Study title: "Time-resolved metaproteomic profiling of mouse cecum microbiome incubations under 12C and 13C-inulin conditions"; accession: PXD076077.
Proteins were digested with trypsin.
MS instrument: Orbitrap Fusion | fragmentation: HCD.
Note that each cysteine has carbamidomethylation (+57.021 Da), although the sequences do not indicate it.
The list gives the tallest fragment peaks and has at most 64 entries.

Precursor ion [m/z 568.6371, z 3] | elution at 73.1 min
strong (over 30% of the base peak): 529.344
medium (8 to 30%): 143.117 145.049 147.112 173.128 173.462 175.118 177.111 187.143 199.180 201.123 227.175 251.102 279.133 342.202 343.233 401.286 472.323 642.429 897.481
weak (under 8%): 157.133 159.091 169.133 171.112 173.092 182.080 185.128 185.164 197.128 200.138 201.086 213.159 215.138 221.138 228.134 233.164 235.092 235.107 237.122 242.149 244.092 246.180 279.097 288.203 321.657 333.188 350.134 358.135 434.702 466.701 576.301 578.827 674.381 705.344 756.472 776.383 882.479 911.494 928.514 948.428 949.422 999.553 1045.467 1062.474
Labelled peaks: y1 = 175.118, y2 = 288.203, y3 = 401.286, y4 = 472.323, y5 = 529.344, y6 = 642.429, y7 = 756.472, y9 = 928.514, y10 = 999.553, b2 = 227.175, b3 = 342.202, b5 = 576.301, b6 = 705.344, b7 = 776.383, b9 = 948.428, b10 = 1062.474, y9-NH3 = 911.494, a2 = 199.180, internal-IG-CO = 143.117, internal-AL-CO = 157.133, internal-IG = 171.112, internal-AE-CO = 173.092, internal-AL = 185.128, internal-NI-CO = 200.138, internal-AE = 201.086, internal-NI = 228.134, internal-YA = 235.107, internal-IGA = 242.149, internal-AGD = 244.092, internal-DY-CO = 251.102, internal-DY = 279.097, internal-DYA = 350.134, internal-AGDN = 358.135
Putative IDs:
- ILDYAEAGDNIGALLR (low)
- LLDYAEAGDNIGALLR (low)